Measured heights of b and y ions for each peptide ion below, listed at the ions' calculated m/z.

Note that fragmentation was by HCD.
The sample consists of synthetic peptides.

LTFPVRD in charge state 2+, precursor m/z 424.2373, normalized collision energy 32
215.139	13	b2
243.637	23	y4^2
290.146	4	y2
317.171	6	y5^2
389.214	9	y3
486.267	100	y4
633.336	76	y5
734.383	38	y6

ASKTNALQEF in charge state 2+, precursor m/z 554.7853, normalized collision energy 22
159.076	12	b2
166.086	86	y1
287.171	10	b3
295.129	61	y2
343.695	8	b7^2
388.219	5	b4
407.725	41	b8^2
423.187	47	y3
472.246	100	b9^2
475.751	1	y8^2
502.262	14	b5
519.267	8	y9^2
536.271	20	y4
573.299	34	b6
607.309	8	y5
686.383	67	b7
721.352	2	y6
814.442	84	b8
822.399	7	y7
943.484	42	b9
950.494	10	y8
1037.526	2	y9

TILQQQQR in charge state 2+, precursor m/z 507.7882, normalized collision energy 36
175.119	23	y1
215.139	41	b2
431.236	14	y3
559.295	33	y4
687.353	46	y5
800.437	100	y6

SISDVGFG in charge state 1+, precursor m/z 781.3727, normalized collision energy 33
201.123	100	b2
223.108	26	y2
280.129	17	y3
288.155	15	b3
379.198	10	y4
403.182	94	b4
502.251	10	b5
559.272	10	b6
581.257	3	y6

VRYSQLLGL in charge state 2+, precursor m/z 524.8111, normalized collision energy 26
132.102	20	y1
189.123	76	y2
256.177	2	b2
302.207	15	y3
317.669	8	b5^2
374.211	21	b6^2
415.292	2	y4
430.753	7	b7^2
459.264	6	b8^2
506.272	2	b4
634.331	33	b5
747.415	100	b6
860.499	85	b7
917.520	27	b8

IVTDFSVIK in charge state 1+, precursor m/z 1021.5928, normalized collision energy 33
147.113	29	y1
213.160	100	b2
260.197	66	y2
314.207	26	b3
359.265	40	y3
429.234	82	b4
446.297	86	y4
576.303	38	b5
593.366	76	y5
663.335	71	b6
708.393	29	y6
762.403	24	b7
809.440	45	y7
875.487	8	b8
908.509	10	y8

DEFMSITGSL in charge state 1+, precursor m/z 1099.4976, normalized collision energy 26
219.134	3	y2
245.077	23	b2
276.155	5	y3
377.203	18	y4
392.145	100	b3
490.287	19	y5
523.186	37	b4
577.319	16	y6
610.218	51	b5
708.360	10	y7
723.302	19	b6
824.349	40	b7
855.428	6	y8
881.371	7	b8
968.403	21	b9

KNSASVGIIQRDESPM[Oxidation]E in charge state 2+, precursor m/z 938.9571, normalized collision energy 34
148.060	9	y1
243.145	51	b2
295.096	31	y2
330.177	16	b3
392.149	100	y3
401.214	11	b4
479.181	15	y4
488.246	15	b5
587.315	25	b6
635.349	12	b12^2
644.336	12	b7
757.420	19	b8
879.351	19	y7
1007.410	15	y8
1120.494	28	y9
1269.691	13	b12
1290.599	37	y11
1485.766	12	b14

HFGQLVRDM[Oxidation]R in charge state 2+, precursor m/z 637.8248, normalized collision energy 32
175.119	14	y1
285.135	21	b2
322.154	57	y2
342.156	2	b3
437.181	1	y3
470.215	3	b4
495.761	2	y8^2
550.769	2	b9^2
569.295	1	y9^2
583.299	3	b5
682.367	3	b6
838.468	3	b7
953.495	100	b8
990.515	2	y8
1100.531	2	b9
1137.583	2	y9